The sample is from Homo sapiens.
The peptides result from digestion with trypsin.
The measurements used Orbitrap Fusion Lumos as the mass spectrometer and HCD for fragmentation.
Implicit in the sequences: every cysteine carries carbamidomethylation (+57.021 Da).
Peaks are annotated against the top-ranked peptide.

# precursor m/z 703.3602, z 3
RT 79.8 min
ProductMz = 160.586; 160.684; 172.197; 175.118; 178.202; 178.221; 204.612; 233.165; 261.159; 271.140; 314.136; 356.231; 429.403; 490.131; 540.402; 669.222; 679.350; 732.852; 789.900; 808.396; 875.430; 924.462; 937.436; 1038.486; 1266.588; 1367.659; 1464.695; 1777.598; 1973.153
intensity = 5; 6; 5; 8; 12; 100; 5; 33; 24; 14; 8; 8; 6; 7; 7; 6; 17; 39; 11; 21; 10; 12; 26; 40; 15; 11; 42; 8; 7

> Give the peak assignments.
* 175.118 = y1 +R
* 679.350 = y4 +DFK[+114.0429]
* 808.396 = y5 +E
* 937.436 = y6 +E
* 1038.486 = y7 +T
* 1266.588 = y9 +DI
* 1367.659 = y10 +T
* 1464.695 = y11 +P
* 732.852 = y11^2
* 924.462 = y15^2
* 261.159 = b2 +LF
* 233.165 = a2
* 271.140 = internal VGN
* 314.136 = internal PTD

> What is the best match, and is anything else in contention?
{"LFVGNLPTDITEEDFK[+114.0429]R": 0.99}

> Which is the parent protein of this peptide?
Paraspeckle component 1 (PSPC1, Q8WXF1), residues 84 to 100.

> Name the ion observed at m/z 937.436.
Assignment for m/z 937.436: y6, i.e. the last 6 residues (EEDFKR), charge 1+.